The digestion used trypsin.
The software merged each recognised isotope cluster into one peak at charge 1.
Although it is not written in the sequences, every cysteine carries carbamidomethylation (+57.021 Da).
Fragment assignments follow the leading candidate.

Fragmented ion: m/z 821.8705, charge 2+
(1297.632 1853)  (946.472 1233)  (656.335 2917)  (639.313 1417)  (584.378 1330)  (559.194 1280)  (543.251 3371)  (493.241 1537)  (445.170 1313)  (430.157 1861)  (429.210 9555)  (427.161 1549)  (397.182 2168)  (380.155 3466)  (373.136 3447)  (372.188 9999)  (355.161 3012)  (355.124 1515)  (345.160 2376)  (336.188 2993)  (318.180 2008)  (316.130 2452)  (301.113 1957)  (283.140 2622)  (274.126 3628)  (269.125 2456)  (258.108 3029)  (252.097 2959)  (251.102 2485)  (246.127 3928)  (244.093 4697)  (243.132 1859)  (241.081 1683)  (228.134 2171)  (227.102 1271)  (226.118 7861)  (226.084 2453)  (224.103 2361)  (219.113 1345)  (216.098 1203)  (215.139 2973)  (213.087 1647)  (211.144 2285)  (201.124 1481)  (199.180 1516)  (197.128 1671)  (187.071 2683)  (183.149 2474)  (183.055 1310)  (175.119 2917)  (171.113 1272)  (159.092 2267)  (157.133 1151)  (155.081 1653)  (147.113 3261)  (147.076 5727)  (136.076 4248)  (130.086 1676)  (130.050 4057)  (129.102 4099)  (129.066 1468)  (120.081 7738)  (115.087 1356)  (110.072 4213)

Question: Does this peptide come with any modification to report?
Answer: No, none to report.

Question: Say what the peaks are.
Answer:
129.066  y1-H2O
130.050  y1-NH3
147.076  y1
159.092  imm(W)
187.071  b2
258.108  y2-NH3
269.125  int(NGP)
283.140  int(GPQ)
301.113  b3
355.124  int(ENE-H2O)
355.161  y3-NH3
372.188  y3
373.136  int(ENE)
397.182  int(NGPQ)
427.161  int(EEW-H2O)
429.210  y4
430.157  b4
445.170  int(EEW)
543.251  y5
559.194  b5
639.313  y6-NH3
656.335  y6

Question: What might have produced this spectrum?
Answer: GENEEWEIINGPQQ - 99%

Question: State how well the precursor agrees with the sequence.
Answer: That is an error of -0.4 ppm, since the calculated m/z is 821.8708.

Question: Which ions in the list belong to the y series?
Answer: y1, y3, y4, y5 and y6.

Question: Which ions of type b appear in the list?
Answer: b2, b3, b4 and b5.

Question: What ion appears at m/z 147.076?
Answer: m/z 147.076 is identified as y1, representing the last residue (Q), charge 1+.